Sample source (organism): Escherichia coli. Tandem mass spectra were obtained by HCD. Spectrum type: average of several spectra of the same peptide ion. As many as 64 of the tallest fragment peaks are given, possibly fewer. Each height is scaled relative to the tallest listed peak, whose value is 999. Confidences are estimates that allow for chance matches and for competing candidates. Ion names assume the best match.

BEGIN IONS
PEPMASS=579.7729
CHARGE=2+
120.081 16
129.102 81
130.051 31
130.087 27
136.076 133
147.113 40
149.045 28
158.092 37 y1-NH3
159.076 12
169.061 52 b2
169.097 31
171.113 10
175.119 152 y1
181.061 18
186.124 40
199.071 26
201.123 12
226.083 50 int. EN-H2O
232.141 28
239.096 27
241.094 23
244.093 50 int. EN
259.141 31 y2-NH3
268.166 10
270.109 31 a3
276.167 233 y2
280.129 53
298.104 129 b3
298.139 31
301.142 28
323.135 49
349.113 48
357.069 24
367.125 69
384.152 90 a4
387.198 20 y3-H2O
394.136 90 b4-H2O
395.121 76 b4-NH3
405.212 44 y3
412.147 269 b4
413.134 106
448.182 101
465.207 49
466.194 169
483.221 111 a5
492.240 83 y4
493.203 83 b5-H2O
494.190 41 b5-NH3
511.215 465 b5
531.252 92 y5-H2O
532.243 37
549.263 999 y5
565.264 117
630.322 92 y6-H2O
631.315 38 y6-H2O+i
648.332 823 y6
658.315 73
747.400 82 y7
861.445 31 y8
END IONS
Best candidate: E[Glu->pyro-Glu]GENVVGSETR (99%)
Molecular formula: C46H75N15O20
Calculated monoisotopic mass: 1157.5313 Da
Matched intensity: 74%
Bond coverage: 9 of 10
Protein match: Protein RecA (recA, P0A7G6)
Residues the ladder does not order: E1-G2